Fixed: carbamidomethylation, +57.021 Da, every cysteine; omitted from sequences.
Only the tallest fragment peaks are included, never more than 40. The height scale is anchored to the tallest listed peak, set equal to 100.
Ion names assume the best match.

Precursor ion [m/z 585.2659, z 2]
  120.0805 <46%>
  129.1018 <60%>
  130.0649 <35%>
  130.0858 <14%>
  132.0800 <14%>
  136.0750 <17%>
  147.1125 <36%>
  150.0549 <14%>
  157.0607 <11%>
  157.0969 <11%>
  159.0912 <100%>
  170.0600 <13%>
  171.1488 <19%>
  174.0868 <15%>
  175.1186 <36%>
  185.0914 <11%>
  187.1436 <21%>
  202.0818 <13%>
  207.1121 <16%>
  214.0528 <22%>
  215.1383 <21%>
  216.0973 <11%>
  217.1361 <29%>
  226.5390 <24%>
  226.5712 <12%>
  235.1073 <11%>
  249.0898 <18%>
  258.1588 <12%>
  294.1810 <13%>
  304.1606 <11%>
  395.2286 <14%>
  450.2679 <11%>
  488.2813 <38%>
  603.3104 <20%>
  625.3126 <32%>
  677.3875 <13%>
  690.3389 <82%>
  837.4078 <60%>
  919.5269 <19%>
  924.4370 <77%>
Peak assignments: 175.12 y1 +R; 304.16 y2 +E; 488.28 y4 +AL; 603.31 y5 +D; 690.34 y6 +S; 837.41 y7 +F; 924.44 y8 +S; 120.08 imm(F)
Proposed peptides:
- GGMSFSDALER 99%
Modifications: none; Formula: C48H76N14O18S; Theoretical neutral mass: 1168.5183 Da; Mass error: -0.9 ppm; Matched intensity: 35%; Bond coverage: 7 of 10; Protein: Type II secretory pathway, component PulF (Ferpe_1670, H9UDY5); Protein positions: 125-135; Organism: Fervidobacterium pennivorans

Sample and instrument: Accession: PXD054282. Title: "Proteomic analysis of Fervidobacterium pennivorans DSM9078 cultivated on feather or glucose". The sample analysed here came from Fervidobacterium pennivorans DSM 9078. Protease for the digest: trypsin. Recorded on Orbitrap Exploris 480.